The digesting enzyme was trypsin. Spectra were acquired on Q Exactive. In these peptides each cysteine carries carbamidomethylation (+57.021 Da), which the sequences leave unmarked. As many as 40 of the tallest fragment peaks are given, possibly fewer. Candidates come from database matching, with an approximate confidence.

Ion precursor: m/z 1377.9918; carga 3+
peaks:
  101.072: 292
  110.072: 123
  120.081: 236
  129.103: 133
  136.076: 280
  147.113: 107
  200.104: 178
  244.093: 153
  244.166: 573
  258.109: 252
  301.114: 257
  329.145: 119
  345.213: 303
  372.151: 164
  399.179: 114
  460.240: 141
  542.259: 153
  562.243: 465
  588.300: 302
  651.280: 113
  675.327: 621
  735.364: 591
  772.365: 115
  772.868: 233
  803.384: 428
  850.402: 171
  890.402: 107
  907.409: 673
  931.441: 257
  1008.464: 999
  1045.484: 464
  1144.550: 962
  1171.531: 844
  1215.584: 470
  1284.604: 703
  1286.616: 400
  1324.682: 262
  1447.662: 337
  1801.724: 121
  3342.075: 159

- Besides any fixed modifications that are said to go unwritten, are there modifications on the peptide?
  No, none.

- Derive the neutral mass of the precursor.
  Result 4130.954 Da; calc: (m/z − 1.00728) × 3.

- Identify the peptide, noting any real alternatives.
  FGHGYIQGANVAAQELGLAGNEIDMQYLYTGDFQDTPK
Estimated confidence: 99%
Other possibilities: none

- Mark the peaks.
  1008.464,y9
1144.550,b11
1171.531,y10
1284.604,y11
907.409,y8
675.327,b6
735.364,y6
244.166,y2
1215.584,b12
562.243,b5
1045.484,b10
803.384,b7
1286.616,b13
1447.662,y12
345.213,y3
588.300,y5
101.072,imm Q
136.076,imm Y
931.441,b9
301.114,GNE internal
258.109,QE internal
120.081,imm F
200.104,AQ internal
850.402,y7
372.151,AGNE internal
244.093,NE internal
460.240,y4
129.103,y1-H2O
110.072,imm H
329.145,AQE internal
772.365,b15++
399.179,b4
890.402,y8-NH3
147.113,y1

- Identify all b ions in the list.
  b4, b5, b6, b7, b9, b10, b11, b12, b13 and b15.